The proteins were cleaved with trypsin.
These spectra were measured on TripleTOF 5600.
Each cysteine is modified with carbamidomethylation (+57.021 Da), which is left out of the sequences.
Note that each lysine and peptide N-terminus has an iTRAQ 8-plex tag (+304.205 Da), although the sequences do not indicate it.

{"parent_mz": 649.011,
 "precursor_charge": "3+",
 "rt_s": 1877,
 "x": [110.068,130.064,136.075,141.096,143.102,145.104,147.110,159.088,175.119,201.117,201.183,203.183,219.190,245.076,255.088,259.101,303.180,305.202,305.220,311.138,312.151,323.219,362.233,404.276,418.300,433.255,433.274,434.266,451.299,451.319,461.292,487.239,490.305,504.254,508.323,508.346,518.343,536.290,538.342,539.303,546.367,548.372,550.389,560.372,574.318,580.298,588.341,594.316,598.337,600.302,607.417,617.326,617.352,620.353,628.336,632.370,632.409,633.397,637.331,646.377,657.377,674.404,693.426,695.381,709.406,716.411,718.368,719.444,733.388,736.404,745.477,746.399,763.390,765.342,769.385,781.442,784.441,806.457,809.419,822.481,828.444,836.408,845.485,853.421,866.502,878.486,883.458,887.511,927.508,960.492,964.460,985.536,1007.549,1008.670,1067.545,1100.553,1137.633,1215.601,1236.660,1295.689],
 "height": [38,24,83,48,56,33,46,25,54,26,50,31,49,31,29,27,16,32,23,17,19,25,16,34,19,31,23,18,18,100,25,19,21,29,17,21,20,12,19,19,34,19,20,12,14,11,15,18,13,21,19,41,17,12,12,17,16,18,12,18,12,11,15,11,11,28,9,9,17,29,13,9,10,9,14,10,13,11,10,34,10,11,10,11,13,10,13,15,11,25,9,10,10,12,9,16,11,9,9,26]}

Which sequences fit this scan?
QLFEYDEVLNSQR, highly likely, 90%

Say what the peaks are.
immonium Y 136.075
y1 175.119
y2 303.180
b1 433.274
y4 504.254
b2 546.367
y5-17 600.302
y5 617.326
b3 693.426
y6 716.411
b4 822.481
y8 960.492
b5 985.536
b6 1100.553

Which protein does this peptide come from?
Protein translocase subunit SecA (Ahy_A09g045136, A0A445BLN6), residues 826 to 838 (shared; other genes: 3).

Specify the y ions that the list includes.
y1, y2, y4, y5, y6 and y8.

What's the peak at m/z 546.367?
The peak at m/z 546.367 is assigned to b2, which represents the first 2 residues (QL), charge 1+.